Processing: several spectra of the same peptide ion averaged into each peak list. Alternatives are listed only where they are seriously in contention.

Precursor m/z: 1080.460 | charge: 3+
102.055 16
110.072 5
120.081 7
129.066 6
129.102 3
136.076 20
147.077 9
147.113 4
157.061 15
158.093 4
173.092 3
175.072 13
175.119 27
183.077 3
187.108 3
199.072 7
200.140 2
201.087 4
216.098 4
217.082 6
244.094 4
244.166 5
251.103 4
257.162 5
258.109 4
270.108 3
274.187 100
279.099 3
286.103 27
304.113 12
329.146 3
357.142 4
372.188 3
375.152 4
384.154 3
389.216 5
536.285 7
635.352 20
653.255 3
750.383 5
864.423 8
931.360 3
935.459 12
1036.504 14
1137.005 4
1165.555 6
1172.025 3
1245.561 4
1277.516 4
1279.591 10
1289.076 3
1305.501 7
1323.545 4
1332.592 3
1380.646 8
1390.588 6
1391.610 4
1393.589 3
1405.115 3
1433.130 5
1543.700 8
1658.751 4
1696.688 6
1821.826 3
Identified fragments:
* 102.055 = immonium E
* 120.081 = immonium F
* 129.066 = internal AG
* 136.076 = immonium Y
* 147.077 = a2
* 157.061 = b2-H2O
* 158.093 = y1-NH3
* 173.092 = internal TA
* 175.072 = b2
* 175.119 = y1
* 183.077 = internal EA-H2O
* 199.072 = internal SE-H2O
* 201.087 = internal EA
* 216.098 = internal TN
* 217.082 = internal SE
* 244.094 = internal NE
* 257.162 = y2-NH3
* 258.109 = internal EAG
* 274.187 = y2
* 286.103 = b3-H2O
* 304.113 = b3
* 329.146 = internal NDV
* 357.142 = b4-H2O
* 372.188 = y3-NH3
* 375.152 = b4
* 389.216 = y3
* 536.285 = y4
* 635.352 = y5
* 750.383 = y6
* 864.423 = y7
* 935.459 = y8
* 1036.504 = y9
* 1165.555 = y10
* 1172.025 = y20²⁺
* 1245.561 = y21²⁺
* 1279.591 = y11
* 1289.076 = y22²⁺
* 1332.592 = y23²⁺
* 1380.646 = y12
* 1433.130 = y26²⁺
* 1543.700 = y13
* 1696.688 = b17
Match: SSEAGGSSSFASNNIYDYTNETANDVFDVR + a sodium ion in place of a proton (+21.982 Da) (site open)
Estimated probability: 99%

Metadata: Material from Escherichia coli was analysed. Fragmentation used: HCD.